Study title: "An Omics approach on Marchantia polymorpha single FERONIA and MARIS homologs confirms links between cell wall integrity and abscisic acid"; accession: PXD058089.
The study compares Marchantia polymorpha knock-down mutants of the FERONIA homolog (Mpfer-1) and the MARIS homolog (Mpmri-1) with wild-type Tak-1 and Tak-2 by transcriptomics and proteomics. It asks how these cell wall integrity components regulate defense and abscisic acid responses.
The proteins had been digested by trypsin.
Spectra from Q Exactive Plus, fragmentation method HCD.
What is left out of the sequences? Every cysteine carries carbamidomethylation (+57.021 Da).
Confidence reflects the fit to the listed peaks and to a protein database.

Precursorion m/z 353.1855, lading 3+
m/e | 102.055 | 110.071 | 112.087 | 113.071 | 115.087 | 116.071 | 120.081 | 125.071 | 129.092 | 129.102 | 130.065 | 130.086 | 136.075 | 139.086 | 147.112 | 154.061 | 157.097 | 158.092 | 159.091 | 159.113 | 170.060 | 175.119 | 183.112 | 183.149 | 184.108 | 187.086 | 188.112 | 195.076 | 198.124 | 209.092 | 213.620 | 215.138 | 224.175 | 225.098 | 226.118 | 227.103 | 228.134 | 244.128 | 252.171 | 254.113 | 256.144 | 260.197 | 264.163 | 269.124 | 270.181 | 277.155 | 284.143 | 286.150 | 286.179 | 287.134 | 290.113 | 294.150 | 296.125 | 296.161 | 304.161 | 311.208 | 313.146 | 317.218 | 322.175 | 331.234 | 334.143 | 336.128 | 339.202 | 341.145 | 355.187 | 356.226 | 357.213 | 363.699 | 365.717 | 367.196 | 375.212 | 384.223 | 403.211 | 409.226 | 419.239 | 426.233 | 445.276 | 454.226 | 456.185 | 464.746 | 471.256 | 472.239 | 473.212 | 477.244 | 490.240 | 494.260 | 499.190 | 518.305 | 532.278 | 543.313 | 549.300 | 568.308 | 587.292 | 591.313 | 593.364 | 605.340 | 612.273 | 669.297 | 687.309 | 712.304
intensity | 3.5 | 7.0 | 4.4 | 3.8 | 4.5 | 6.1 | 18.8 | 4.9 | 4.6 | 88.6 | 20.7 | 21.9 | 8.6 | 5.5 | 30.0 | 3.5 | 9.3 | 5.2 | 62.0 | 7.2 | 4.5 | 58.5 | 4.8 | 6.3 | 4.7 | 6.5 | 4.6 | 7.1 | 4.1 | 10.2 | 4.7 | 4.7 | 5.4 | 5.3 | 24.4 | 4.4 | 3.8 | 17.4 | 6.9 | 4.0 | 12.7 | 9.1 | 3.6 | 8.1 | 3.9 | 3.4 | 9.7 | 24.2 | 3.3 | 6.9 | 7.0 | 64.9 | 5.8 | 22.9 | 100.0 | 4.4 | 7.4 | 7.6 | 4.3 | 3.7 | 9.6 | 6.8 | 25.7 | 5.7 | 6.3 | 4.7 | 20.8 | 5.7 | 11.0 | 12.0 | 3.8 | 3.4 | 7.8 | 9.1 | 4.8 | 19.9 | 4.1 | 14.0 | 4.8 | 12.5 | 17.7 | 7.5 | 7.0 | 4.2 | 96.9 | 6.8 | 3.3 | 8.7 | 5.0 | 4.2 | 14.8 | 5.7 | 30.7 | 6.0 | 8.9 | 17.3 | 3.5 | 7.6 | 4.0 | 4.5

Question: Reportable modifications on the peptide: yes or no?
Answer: No, none to report.

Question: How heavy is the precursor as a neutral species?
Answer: In daltons, 1056.535, from (m/z − 1.00728) × 3.

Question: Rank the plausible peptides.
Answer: DKLNPWER
Assignment confidence: 0.99

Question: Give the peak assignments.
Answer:
175.119: y1
304.161: y2
490.240: y3
587.292: y4
294.150: y4^2+
244.128: b2
357.213: b3
471.256: b4
568.308: b5
158.092: y1-NH3
286.150: y2-H2O
287.134: y2-NH3
473.212: y3-NH3
226.118: b2-H2O
227.103: b2-NH3
339.202: b3-H2O
454.226: b4-NH3
228.134: int. LN
356.226: int. KLN
102.055: imm. E
112.087: imm. R-NH3
159.091: imm. W

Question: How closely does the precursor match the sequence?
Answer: The error is -0.5 ppm, given a calculated m/z of 353.1857.

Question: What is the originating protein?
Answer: Calponin-homology (CH) domain-containing protein (Mp_1g27470, A0AAF6AUV8), residues 185 to 192 (other genes whose proteins hold it: 1).